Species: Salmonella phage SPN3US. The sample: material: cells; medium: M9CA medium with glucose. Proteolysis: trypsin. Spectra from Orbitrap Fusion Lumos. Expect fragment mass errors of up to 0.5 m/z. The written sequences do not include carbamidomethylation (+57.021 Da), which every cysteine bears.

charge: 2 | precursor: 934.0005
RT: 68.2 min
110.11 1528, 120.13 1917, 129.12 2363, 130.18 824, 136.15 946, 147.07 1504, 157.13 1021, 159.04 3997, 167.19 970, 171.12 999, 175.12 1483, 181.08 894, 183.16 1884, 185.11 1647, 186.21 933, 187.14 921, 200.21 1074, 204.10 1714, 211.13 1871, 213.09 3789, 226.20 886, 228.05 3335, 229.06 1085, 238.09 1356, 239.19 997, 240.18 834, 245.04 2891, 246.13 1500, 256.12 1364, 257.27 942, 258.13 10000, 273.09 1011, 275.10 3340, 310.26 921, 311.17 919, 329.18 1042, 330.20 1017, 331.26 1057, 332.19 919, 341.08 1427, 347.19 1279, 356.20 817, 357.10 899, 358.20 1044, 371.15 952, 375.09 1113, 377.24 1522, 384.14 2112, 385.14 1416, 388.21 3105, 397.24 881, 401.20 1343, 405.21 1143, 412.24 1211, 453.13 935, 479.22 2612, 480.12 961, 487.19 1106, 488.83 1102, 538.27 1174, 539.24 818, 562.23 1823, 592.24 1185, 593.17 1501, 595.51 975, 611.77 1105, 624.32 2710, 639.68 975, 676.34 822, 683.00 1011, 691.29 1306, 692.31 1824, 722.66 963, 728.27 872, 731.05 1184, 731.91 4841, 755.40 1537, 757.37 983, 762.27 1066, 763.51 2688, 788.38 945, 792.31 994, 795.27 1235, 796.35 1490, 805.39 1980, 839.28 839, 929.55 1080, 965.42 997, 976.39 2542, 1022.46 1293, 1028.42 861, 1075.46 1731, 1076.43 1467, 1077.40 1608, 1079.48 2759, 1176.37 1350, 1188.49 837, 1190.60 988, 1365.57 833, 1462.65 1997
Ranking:
* SAVFPSAQGGPLMHVIAGK, 0.99
Modifications: none
Theoretical neutral mass: 1865.9822 Da
Precursor error: +2.3 ppm
Explained intensity: 34%
Bonds covered: 14 of 18
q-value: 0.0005
Measured neutral mass: 1865.986 Da
Marked peaks: immonium H = 110.11, immonium F = 120.13, y1 = 147.07, b2 = 159.04, y2 = 204.10, b3 = 258.13, y3 = 275.10, y4-NH3 = 371.15, a4 = 377.24, y4 = 388.21, b4 = 405.21, y5 = 487.19, y6 = 624.32, y15^2 = 731.91, y7 = 755.40, b8 = 788.38, y16^2 = 805.39, y9 = 965.42, y10 = 1022.46, y11 = 1079.48, y12-NH3 = 1190.60, y14 = 1365.57, y15 or b15-NH3 = 1462.65